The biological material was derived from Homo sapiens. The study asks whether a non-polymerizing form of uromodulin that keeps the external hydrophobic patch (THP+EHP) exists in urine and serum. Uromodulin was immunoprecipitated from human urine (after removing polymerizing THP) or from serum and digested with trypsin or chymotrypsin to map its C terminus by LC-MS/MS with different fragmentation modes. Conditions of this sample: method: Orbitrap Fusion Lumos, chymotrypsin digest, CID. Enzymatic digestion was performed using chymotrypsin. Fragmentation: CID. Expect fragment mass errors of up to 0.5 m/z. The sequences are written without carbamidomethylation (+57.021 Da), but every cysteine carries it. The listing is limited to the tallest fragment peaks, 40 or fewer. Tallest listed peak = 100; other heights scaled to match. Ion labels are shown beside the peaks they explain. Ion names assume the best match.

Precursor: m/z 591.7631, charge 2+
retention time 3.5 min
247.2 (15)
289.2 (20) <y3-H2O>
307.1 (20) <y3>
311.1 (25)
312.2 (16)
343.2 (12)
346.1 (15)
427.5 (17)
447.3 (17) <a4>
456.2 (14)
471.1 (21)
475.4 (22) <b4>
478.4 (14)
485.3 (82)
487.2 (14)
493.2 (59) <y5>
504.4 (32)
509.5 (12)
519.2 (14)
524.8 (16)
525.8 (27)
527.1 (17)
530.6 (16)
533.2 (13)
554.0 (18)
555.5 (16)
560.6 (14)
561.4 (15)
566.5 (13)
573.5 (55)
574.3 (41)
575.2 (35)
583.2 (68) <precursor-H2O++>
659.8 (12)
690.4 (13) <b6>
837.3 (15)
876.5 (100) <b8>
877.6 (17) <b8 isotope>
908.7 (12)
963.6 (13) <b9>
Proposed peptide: SCRASQSVSSN
Estimated confidence: very high, 99%
Other possibilities: none in contention
PTMs: only the fixed ones; Chemical formula: C43H75N17O20S; Cleavages seen: 4 of 10; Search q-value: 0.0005; Peptide ends: one end was not made by the enzyme